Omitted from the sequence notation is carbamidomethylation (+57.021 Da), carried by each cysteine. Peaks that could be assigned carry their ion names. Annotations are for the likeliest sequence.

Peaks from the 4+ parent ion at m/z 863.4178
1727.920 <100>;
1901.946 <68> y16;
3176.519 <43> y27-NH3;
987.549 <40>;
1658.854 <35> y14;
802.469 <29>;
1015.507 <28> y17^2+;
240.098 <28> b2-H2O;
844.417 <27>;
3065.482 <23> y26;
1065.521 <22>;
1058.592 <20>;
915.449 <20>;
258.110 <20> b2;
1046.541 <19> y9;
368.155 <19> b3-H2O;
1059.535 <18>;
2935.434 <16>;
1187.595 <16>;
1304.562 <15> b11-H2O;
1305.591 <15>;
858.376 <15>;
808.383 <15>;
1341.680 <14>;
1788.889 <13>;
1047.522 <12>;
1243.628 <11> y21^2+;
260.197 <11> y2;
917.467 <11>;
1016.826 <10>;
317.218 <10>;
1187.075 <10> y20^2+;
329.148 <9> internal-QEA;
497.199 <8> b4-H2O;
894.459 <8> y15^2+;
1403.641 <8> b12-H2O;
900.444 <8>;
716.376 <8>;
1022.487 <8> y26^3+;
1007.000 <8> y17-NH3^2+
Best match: EQQEAIEHIDEVQNEIDRLN[Deamidated]EQASEEILK
ID confidence: low, 50%
Not ruled out: EQQEAIEHIDEVQNEIDRLNEQ[Deamidated]ASEEILK - very low, 30%; something else - very low, 20%
Localization is not certain.
Measured neutral mass: 3449.642 Da

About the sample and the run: organism=Danio rerio. The sample: material: regenerating mandible tissue. The proteins had been digested by trypsin. The experiment used Q Exactive HF as its mass spectrometer. Fragment m/z values are singly charged equivalents where a charge could be assigned, and as recorded otherwise.